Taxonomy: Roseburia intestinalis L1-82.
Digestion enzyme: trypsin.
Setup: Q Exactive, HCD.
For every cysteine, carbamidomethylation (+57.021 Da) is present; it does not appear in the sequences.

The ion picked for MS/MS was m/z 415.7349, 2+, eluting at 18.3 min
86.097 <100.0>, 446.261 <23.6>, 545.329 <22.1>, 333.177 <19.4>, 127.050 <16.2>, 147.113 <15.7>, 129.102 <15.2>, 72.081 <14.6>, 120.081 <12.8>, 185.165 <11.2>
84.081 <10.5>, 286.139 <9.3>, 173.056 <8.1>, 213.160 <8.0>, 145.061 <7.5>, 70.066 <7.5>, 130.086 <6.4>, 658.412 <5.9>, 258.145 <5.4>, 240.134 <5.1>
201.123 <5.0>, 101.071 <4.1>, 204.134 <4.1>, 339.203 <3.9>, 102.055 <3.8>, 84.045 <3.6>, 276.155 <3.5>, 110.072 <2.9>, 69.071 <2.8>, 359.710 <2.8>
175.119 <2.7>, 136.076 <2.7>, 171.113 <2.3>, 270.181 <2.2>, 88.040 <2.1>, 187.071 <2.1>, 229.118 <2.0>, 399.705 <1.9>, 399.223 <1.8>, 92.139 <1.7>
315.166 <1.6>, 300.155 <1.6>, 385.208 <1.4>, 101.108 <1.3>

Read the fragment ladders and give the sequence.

Neutral mass 829.455 Da (precursor m/z 415.7349, 2+).

The y-ion series, read from the C-terminus, with a start of 19.018 (water plus a proton):
y1 147.113: +128.095 = K
y2 276.155: +129.042 = E
y3 333.177: +57.022 = G
y4 446.261: +113.084 = L/I
y5 545.329: +99.068 = V
y6 658.412: +113.083 = L/I
The whole peptide (MH+) lies 172.05 above the last y ion, matching a gap that fits D + G (order open)

b ladder, starting at 1.007 for a proton, read from the N-terminus:
b2 173.056: +172.049 = a gap that fits D + G (order open)
b3 286.139: +113.083 = L/I
b4 385.208: +99.069 = V

From these steps alone: <gap 172.049>LVLGEK. Leu and Ile weigh the same, so both are written L.

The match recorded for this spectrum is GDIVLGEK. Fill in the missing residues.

GD accounts for the 172.049 gap (calc. 172.048).
Peptide mass: 829.455 Da (calculated).

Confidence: 0.99
Labelled peaks:
72.081 imm(V)
84.045 imm(E-H2O)
84.081 imm(K-NH3)
86.097 imm(L/I)
88.040 imm(D)
101.108 imm(K)
102.055 imm(E)
129.102 y1-H2O
130.086 y1-NH3
145.061 a2
147.113 y1
171.113 int LG
173.056 b2
185.165 int IV-CO
187.071 int GE
201.123 int DI-CO
213.160 int IV
229.118 int DI
258.145 a3
270.181 int VLG
276.155 y2
286.139 b3
300.155 int LGE
315.166 y3-H2O
333.177 y3
385.208 b4
399.223 int VLGE
446.261 y4
545.329 y5
658.412 y6